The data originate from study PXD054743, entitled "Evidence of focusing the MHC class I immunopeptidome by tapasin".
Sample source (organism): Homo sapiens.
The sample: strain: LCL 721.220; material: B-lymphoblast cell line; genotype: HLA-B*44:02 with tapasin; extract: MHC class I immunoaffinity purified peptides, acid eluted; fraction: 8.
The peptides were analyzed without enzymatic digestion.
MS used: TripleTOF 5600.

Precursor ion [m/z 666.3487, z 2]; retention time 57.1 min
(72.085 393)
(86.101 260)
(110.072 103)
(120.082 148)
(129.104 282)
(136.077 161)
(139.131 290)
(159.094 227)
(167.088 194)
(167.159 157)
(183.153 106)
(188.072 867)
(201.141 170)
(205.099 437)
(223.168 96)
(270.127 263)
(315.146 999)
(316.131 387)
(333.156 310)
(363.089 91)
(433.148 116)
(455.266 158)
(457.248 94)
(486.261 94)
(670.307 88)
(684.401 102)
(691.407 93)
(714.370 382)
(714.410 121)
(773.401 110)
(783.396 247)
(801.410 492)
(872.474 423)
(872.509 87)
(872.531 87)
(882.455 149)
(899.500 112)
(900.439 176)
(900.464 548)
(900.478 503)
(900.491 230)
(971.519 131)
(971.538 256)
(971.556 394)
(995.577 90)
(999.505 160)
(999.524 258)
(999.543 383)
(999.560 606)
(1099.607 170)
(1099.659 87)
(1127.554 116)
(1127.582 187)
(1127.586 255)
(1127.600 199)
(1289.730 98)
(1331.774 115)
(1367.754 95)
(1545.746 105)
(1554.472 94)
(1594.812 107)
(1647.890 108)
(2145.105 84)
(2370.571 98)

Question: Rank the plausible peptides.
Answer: SELRLDSVVQW (90%)

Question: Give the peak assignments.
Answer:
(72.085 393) ?
(86.101 260) ?
(110.072 103) ?
(120.082 148) ?
(129.104 282) ?
(136.077 161) ?
(139.131 290) ?
(159.094 227) Imm-W
(167.088 194) ?
(167.159 157) ?
(183.153 106) ?
(188.072 867) ?
(201.141 170) ?
(205.099 437) y1
(223.168 96) ?
(270.127 263) ?
(315.146 999) y2-18
(316.131 387) y2-17
(333.156 310) y2
(363.089 91) ?
(433.148 116) ?
(455.266 158) ?
(457.248 94) ?
(486.261 94) b4
(670.307 88) ?
(684.401 102) ?
(691.407 93) ?
(714.370 382) b6
(714.410 121) ?
(773.401 110) ?
(783.396 247) b7-18
(801.410 492) b7
(872.474 423) ?
(872.509 87) ?
(872.531 87) ?
(882.455 149) b8-18
(899.500 112) ?
(900.439 176) ?
(900.464 548) ?
(900.478 503) b8
(900.491 230) ?
(971.519 131) ?
(971.538 256) ?
(971.556 394) a9
(995.577 90) ?
(999.505 160) ?
(999.524 258) ?
(999.543 383) b9
(999.560 606) ?
(1099.607 170) a10
(1099.659 87) ?
(1127.554 116) ?
(1127.582 187) ?
(1127.586 255) ?
(1127.600 199) b10
(1289.730 98) ?
(1331.774 115) ?
(1367.754 95) ?
(1545.746 105) ?
(1554.472 94) ?
(1594.812 107) ?
(1647.890 108) ?
(2145.105 84) ?
(2370.571 98) ?

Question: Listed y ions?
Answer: y1 and y2.

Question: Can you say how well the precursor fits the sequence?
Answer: The calculated m/z equals 666.3513; accordingly, the error equals -4.0 ppm.

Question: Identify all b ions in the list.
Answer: b4, b6, b7, b8, b9 and b10.

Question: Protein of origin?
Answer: Multifunctional protein CAD (CAD, P27708), residues 1564 to 1574.